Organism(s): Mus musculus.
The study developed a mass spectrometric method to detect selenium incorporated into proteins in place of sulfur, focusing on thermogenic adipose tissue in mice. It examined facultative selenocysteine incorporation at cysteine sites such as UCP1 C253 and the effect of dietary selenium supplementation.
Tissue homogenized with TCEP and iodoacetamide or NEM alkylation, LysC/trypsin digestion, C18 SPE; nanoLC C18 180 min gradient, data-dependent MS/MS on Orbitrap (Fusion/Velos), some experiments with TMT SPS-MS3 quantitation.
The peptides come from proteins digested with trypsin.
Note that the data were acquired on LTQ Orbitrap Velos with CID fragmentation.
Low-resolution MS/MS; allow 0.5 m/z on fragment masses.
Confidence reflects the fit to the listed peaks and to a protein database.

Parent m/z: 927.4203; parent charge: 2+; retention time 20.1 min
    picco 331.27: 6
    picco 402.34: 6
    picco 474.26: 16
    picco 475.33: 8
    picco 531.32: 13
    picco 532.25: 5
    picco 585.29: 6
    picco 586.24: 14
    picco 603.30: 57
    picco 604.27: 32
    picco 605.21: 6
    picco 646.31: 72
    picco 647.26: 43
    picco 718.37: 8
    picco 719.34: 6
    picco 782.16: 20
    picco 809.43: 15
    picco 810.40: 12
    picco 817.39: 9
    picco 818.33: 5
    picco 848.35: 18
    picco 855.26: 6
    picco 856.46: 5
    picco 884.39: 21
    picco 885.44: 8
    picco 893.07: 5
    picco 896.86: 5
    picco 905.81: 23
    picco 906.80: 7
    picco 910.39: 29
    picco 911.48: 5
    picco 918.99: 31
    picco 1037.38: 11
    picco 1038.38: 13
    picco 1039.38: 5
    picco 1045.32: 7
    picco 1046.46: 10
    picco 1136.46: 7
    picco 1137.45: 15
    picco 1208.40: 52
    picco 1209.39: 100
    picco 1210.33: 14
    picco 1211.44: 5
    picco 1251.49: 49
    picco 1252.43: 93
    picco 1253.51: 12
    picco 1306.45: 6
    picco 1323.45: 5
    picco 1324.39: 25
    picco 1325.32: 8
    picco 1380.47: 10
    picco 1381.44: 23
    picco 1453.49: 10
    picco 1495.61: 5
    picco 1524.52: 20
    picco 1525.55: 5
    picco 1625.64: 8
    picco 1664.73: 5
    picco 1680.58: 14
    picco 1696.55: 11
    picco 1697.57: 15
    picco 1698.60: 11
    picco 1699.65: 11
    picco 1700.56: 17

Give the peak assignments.
474.26 (y_4); 603.30 (y_5); 718.37 (y_6); 817.39 (y_7); 1045.32 (y_8); 1208.40 (y_9); 1323.45 (y_10); 331.27 (b_1); 402.34 (b_2); 531.32 (b_3); 646.31 (b_4); 809.43 (b_5); 1037.38 (b_6); 1136.46 (b_7); 1251.49 (b_8); 1380.47 (b_9); 585.29 (y_5-H2O); 586.24 (y_5-NH3); 1306.45 (y_10-NH3); 532.25 (b_3 iso1); 818.33 (y_7 iso1)

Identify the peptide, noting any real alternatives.
(+229.16)-TAEDYC(+125.05)VDENGQR
How sure: confident, 99%

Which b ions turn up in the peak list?
b1, b2, b3, b4, b5, b6, b7, b8 and b9.

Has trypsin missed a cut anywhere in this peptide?
None were missed.

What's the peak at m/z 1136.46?
The peak at m/z 1136.46 belongs to b_7, i.e. the first 7 residues (TAEDYCV), charge 1+.

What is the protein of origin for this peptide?
Long-chain-fatty-acid--CoA ligase 4 (Acsl4, Q9QUJ7), residues 537 to 549.